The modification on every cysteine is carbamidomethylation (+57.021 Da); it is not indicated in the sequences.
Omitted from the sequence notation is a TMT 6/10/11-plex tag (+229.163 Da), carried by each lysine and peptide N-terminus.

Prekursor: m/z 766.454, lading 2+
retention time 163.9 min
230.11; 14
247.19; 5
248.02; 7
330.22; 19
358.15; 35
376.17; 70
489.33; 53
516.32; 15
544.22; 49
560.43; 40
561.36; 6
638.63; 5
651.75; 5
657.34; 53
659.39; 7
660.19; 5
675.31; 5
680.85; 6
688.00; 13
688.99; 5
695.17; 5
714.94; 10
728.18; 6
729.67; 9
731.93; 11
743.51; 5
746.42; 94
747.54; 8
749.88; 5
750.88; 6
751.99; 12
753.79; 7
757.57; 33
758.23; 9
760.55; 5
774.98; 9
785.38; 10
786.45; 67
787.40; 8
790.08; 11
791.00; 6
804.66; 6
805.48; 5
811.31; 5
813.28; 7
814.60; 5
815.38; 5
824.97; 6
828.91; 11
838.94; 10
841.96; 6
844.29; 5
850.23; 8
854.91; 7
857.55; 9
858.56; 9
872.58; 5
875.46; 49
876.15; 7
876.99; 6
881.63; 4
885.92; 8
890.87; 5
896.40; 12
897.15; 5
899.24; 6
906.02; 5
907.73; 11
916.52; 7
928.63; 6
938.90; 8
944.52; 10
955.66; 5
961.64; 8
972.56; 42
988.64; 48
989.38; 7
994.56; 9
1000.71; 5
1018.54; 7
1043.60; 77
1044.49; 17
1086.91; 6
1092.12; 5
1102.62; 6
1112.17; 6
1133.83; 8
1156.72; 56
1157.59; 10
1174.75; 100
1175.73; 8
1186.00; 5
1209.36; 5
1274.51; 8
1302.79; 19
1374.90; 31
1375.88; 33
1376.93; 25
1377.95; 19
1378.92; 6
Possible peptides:
1. QWLEWAIK	confident, 99%
Mods: only the fixed ones; Backbone bonds with an ion: 7 of 7; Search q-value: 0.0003; Protein match: Friend leukemia integration 1 transcription factor (FLI1, Q01543); Location: 140-147; Species: Homo sapiens; Neutral mass: 1530.893 Da
Peaks accounted for: {"376.17": "y1", "489.33": "y2", "560.43": "y3", "746.42": "y4", "875.46": "y5", "988.64": "y6", "1174.75": "y7", "358.15": "b1", "544.22": "b2", "657.34": "b3", "786.45": "b4", "972.56": "b5", "1043.60": "b6", "1156.72": "b7", "857.55": "y5-H2O", "330.22": "a1", "516.32": "a2", "944.52": "a5", "757.57": "precursor-H2O^2+", "561.36": "y3 iso1", "747.54": "y4 iso1", "787.40": "b4 iso1", "1044.49": "b6 iso1", "1157.59": "b7 iso1", "1175.73": "y7 iso1"}

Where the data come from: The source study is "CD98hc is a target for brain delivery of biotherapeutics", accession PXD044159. This sample is of Homo sapiens origin. Peptides were generated by digestion with trypsin. For these measurements the instrument was Orbitrap Fusion and fragmentation was done by CID. Expect fragment mass errors of up to 0.5 m/z.